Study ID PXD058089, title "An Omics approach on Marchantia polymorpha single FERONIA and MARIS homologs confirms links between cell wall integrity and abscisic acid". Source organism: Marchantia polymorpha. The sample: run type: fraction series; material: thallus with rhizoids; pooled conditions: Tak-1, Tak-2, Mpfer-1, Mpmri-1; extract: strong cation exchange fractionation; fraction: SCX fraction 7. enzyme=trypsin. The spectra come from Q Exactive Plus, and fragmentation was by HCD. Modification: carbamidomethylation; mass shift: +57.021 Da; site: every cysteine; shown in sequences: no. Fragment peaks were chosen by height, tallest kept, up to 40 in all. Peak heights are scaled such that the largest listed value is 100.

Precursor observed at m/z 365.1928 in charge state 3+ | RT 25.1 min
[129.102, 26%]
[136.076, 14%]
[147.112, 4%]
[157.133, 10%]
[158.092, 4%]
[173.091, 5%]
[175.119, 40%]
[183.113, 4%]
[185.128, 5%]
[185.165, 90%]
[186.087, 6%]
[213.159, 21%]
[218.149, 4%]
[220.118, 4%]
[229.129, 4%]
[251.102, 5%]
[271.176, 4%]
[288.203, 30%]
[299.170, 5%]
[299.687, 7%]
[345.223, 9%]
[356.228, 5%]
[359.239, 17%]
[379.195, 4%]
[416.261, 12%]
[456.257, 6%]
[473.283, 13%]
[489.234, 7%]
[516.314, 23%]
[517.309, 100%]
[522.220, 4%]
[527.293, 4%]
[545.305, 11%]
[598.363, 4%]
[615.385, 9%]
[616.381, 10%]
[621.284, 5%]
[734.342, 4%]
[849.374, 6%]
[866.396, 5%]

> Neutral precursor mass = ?
Neutral mass = 3 × (m/z − 1.00728) = 1092.557 Da.

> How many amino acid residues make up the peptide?
The peptide is 9 residues long.

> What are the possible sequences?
{"VKDYDNALR": "99%"}

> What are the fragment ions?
{"imm Y": 136.076, "y_1-NH3": 158.092, "y_1": 175.119, "y_2-NH3": 271.176, "y_2": 288.203, "internal-NAL": 299.170, "y_3": 359.239, "y_4-NH3": 456.257, "y_4": 473.283, "b_4-NH3": 489.234, "internal-KDYD": 522.220, "b_5": 621.284, "y_6-NH3": 734.342, "y_7-NH3": 849.374, "y_7": 866.396}